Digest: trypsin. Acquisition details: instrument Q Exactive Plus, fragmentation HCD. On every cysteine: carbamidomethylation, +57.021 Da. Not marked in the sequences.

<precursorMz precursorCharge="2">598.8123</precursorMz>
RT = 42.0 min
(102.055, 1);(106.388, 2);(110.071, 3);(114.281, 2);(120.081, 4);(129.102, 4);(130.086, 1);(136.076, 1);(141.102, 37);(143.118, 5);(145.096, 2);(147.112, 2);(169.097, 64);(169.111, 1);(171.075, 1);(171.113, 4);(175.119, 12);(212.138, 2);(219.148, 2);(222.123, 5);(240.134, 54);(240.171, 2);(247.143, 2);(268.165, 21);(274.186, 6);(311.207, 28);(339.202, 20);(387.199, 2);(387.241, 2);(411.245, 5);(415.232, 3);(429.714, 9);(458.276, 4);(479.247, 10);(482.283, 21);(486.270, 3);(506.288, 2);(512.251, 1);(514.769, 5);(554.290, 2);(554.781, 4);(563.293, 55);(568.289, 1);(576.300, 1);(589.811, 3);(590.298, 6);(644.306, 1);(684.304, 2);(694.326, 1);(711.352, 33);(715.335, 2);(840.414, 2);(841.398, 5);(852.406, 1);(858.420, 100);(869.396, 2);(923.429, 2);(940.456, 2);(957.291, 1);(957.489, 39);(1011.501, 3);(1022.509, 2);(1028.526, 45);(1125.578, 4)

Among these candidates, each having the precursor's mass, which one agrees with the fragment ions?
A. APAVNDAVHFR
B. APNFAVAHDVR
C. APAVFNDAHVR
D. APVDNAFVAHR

Best fit: C
b and y ions matched to peaks: 13 for A, 9 for B, 20 for C and 10 for D.

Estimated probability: 99%
Labelled peaks: 110.071: imm. H; 120.081: imm. F; 141.102: a2; 143.118: int(AV-CO); 169.097: b2; 171.113: int(AV); 175.119: y1; 212.138: a3; 219.148: int(VF-CO); 222.123: b3-H2O; 240.134: b3; 247.143: int(VF); 268.165: int(PAV); 274.186: y2; 311.207: a4; 339.202: b4; 411.245: y3; 415.232: int(PAVF); 429.714: y7 2+; 458.276: a5; 479.247: y8 2+; 482.283: y4; 486.270: b5; 514.769: y9 2+; 554.290: y10-H2O 2+; 554.781: y10-NH3 2+; 563.293: y10 2+; 589.811: precursor-H2O 2+; 590.298: precursor-NH3 2+; 644.306: int(PAVFND); 694.326: y6-NH3; 711.352: y6; 715.335: b7; 840.414: y7-H2O; 841.398: y7-NH3; 858.420: y7; 923.429: b9; 940.456: y8-NH3; 957.489: y8; 1011.501: y9-NH3; 1022.509: b10; 1028.526: y9; 1125.578: y10